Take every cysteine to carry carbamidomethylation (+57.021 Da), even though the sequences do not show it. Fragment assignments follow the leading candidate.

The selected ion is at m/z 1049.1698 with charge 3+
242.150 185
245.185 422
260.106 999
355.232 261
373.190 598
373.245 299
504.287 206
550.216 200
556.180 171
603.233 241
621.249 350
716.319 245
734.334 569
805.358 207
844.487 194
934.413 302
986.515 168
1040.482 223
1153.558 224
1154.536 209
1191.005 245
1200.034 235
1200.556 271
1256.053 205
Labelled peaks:
242.15 int QL
245.19 y(2)
260.11 int MQ
355.23 y(3)-H2O
373.19 int IMQ
373.25 y(3)
504.29 y(4)
550.22 b(5)
603.23 b(6)-H2O
621.25 b(6)
716.32 b(7)-H2O
734.33 b(7)
805.36 b(8)
934.41 b(9)
1200.03 b(22)-NH3^2
1256.05 b(23)-H2O^2
Best candidate: TAFDDAIAELDTLNEDSYKDSTLIMQLL (prob. 0.90)
Monoisotopic mass: 3144.5060 Da
Mass error: -5.9 ppm
Specificity: one end was not made by the enzyme
Residues whose order the peaks leave open: T1-D5, L10-I24

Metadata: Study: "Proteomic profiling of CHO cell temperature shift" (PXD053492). Sample origin: Cricetulus griseus. Sample details: strain: CHO-K1 (monoclonal antibody producing); material: cells; medium: SFM-II; treatment: temperature shift to 31 °C. Digestion of the proteins employed trypsin. The mass spectrometer used was Orbitrap Eclipse, with HCD as the fragmentation method.